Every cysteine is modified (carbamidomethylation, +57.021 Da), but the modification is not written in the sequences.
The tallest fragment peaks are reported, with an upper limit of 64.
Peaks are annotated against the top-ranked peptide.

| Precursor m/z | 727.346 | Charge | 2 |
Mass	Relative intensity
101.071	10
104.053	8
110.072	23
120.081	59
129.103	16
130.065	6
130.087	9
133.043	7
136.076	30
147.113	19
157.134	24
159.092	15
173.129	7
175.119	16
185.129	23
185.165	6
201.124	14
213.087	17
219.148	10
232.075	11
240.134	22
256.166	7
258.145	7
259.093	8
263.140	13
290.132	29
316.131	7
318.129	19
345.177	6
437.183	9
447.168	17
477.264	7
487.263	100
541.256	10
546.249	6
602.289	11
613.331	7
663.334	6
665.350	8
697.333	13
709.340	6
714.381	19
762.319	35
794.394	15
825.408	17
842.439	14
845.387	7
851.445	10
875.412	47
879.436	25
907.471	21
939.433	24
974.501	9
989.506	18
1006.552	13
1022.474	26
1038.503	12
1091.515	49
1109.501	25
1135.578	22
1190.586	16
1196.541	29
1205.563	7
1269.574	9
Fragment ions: {"y1 +R": 175.119, "y3 +M[Oxidation]D": 437.183, "y5 +FI": 697.333, "y7 +NQ": 939.433, "y8 +V": 1038.503, "y10 +AC": 1269.574, "b2 +AI": 185.129, "b3 +A": 256.166, "y8-CH4SO": 974.501, "a2": 157.134, "imm Q": 101.071, "imm M": 104.053, "imm F": 120.081, "imm C(cam)": 133.043}
Proposed sequence: AIACVNQFIM[Oxidation]DR (prob. 90%)
Mods: oxidation on M10
Formula: C61H100N18O19S2
Theoretical neutral mass: 1452.6854 Da
Explained intensity: 20%
Observed mass: 1452.677 Da
Peptide ends: one end was not made by the enzyme
Order not fixed by the main ion series: A1-I2, N6-Q7, F8-I9, M10-D11

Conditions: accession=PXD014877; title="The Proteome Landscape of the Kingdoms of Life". Conditions of this sample: organism: Gallus gallus; fraction: high-pH fraction 7. The digest was prepared with trypsin. Spectra were recorded on Q Exactive using HCD fragmentation.